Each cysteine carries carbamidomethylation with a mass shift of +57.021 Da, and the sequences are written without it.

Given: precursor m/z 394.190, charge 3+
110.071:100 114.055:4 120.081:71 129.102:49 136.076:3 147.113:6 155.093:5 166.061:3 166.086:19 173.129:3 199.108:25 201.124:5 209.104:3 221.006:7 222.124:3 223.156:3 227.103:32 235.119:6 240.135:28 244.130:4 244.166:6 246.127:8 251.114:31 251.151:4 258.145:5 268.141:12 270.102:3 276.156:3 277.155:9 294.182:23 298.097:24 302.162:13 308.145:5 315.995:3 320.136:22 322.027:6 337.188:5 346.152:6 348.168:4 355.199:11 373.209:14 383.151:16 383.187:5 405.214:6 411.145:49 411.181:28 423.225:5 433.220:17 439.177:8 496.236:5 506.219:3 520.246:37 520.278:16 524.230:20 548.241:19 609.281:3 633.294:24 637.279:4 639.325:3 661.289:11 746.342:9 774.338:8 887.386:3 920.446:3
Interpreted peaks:
mz,ion
166.086,y1 +F
294.182,y2 +K
423.225,y3 +E
520.278,y4 +P
114.055,b1 +(ac)-A
251.114,b2 +H
411.145,b3 +C
524.230,b4 +L
661.289,b5 +H
887.386,b7 +PE
277.155,y2-NH3
405.214,y3-H2O
639.325,y5-H2O
506.219,b4-H2O
383.151,a3
496.236,a4
633.294,a5
199.108,int. PE-CO
223.156,int. LH-CO
227.103,int. PE
235.119,int. HP
240.135,int. EK-H2O
251.151,int. LH
258.145,int. EK
270.102,int. HC-CO
298.097,int. HC
337.188,int. PEK-H2O
355.199,int. PEK
411.181,int. HCL
548.241,int. HCLH
110.071,immonium H
120.081,immonium F
What it could be:
* (ac)-AHCLHPEKF: 99%
Chemical formula: C53H77N15O14S; Theoretical neutral mass: 1179.5495 Da; Backbone bonds with an ion: 8 of 8; Taxon: Caenorhabditis elegans; Neutral mass: 1179.548 Da; Stretches of unproven order: none

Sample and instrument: Sample from Caenorhabditis elegans. Experimental condition: strain: syp-4::ha(ie29); gfp::cosa-1(meIs8); genotype: HA-tagged SYP-4, GFP-tagged COSA-1; material: meiotic nuclei from germline; time: young adult (48 hours after L1); medium: peptone-enriched nematode growth medium with E. coli OP50; treatment: bait: anti-HA antibody (SYP-4::HA); extract: anti-HA immunoprecipitation, in-gel digestion. Digest: chymotrypsin.